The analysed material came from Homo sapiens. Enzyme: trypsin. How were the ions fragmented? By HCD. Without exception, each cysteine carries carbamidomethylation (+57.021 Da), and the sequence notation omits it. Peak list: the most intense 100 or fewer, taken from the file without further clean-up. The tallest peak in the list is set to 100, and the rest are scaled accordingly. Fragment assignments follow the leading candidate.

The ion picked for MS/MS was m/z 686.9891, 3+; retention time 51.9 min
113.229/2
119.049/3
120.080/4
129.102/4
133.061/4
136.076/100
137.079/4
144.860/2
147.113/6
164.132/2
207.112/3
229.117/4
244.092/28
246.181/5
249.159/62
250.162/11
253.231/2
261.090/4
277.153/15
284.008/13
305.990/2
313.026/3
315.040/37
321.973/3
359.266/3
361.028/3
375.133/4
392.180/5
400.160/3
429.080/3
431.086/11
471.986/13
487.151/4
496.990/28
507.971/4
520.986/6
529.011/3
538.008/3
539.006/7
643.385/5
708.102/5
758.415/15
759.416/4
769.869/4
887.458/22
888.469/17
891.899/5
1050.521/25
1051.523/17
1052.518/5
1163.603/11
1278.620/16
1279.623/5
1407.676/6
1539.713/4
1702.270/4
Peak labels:
F immonium	120.080
y1-H2O+	129.102
Y immonium	136.076
Y immonium iso1	137.079
y1+	147.113
LD internal	229.117
DQ internal	244.092
y2+	246.181
a2+	249.159
a2+ iso1	250.162
ME internal	261.090
b2+	277.153
y3+	359.266
DQM internal	375.133
b3+	392.180
DFH internal	400.160
y5+	643.385
y6+	758.415
y6+ iso1	759.416
y12++	769.869
y7+	887.458
y7+ iso1	888.469
y8+	1050.521
y8+ iso1	1051.523
y8+ iso2	1052.518
y9+	1163.603
y10+	1278.620
y10+ iso1	1279.623
y11+	1407.676
Sequence: YLDQMEDLYEDFHIVK picked at isotope +1 [fairly high]
PTMs: none; Calculated monoisotopic mass: 2056.9452 Da; Cleavages seen: 13 of 15; Protein: ATPase GET3 (GET3, O43681); Position in protein: 302-317; Protein's organism: Homo sapiens; Neutral mass: 2057.945 Da (M+1 peak); Order not fixed by the main ion series: Y1-L2, F12-H13